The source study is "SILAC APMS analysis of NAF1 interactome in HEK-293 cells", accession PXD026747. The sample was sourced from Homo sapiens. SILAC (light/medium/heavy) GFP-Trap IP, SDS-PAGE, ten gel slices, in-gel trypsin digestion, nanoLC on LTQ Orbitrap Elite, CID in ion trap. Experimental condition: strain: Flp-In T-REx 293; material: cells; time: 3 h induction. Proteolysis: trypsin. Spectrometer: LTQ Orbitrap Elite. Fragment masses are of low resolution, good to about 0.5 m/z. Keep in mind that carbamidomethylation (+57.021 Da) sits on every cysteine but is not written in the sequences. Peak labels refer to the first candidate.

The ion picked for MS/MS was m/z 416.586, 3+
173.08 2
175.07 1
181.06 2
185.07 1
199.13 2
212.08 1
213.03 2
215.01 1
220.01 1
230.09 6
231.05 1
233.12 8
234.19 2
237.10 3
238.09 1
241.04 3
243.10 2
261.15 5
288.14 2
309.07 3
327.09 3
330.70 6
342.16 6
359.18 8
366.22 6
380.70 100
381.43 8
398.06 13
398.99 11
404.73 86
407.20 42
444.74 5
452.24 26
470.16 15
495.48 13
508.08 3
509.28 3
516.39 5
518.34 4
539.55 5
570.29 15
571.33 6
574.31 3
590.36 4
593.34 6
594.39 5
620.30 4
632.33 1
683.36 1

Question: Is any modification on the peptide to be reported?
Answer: Yes, as follows: a SILAC label on K10 and a SILAC label on K11.

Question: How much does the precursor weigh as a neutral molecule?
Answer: (m/z − 1.00728) × 3 = 1246.736 Da.

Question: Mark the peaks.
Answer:
* 380.70 = y7 2+
* 470.16 = b4-H2O
* 495.48 = y9 2+
* 241.04 = b2-H2O

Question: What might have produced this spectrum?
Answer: EETQPPVALK[Label:2H(4)]K[Label:2H(4)] (confidence 99%)

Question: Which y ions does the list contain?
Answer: y7 and y9.